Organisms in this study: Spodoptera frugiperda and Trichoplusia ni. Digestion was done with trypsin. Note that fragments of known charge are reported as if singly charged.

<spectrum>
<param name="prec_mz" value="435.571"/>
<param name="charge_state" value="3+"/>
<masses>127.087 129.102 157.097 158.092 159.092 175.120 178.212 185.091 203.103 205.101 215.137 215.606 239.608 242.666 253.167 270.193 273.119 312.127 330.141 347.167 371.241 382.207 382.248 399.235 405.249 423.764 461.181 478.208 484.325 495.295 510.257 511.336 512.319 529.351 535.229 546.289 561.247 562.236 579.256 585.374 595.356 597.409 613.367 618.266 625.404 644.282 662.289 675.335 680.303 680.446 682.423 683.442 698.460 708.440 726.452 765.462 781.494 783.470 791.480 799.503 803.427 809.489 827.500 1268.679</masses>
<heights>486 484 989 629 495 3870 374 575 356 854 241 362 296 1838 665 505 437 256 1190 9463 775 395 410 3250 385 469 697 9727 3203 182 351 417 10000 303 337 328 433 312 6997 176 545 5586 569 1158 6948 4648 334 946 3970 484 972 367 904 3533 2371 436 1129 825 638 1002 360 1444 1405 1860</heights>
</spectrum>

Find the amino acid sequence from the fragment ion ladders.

The precursor ion at m/z 435.571 carries charge 3+, so its neutral mass is 1303.691 Da.

y series, read from the C-terminus, starting from water plus a proton (19.018):
y1 175.120: +156.102 = R
y3 347.167: +172.047 = possibly D + G (order not shown)
y4 478.208: +131.041 = M
y5 579.256: +101.048 = T
y6 680.303: +101.047 = T
Last y -> MH+ (whole peptide): 624.40 = an unresolved gap

b-ion series, N-terminus onward, starting at 1.007 (a proton):
b2 270.193: +269.186 = possibly L/I + R (order not shown)
b3 399.235: +129.042 = E
b4 512.319: +113.084 = L/I
b5 625.404: +113.085 = L/I
b6 726.452: +101.048 = T
b7 827.500: +101.048 = T

The steps fix (269.186 Da)ELLTTM(172.047 Da)R, where a mass stands for residues that they leave open. L is written for L/I.

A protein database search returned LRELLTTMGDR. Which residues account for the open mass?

269.186: LR, 269.185 by calculation
172.047: GD, 172.048 by calculation
Peptide mass: 1303.692 Da (calculated).

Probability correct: 99%
Fragment ions: y(1) +R (175.12), y(3) +GD (347.17), y(4) +M (478.21), y(4)^2 (239.61), y(5) +T (579.26), y(6) +T (680.30), b(2) +LR (270.19), b(3) +E (399.24), b(4) +L (512.32), b(5) +L (625.40), b(6) +T (726.45), b(7) +T (827.50), y(1)-17 (158.09), y(2)-17 (273.12), y(3)-17 (330.14), y(4)-17 (461.18), y(5)-18 (561.25), y(6)-18 (662.29), b(2)-17 (253.17), b(2)-17^2 (127.09), b(3)-17 (382.21), b(4)-17 (495.30), b(6)-18 (708.44), b(7)-18 (809.49), b(7)-18^2 (405.25), a(3) (371.24), a(4) (484.33), a(5) (597.41), a(6) (698.46), a(7) (799.50), int. TT-18 (185.09), int. TT (203.10)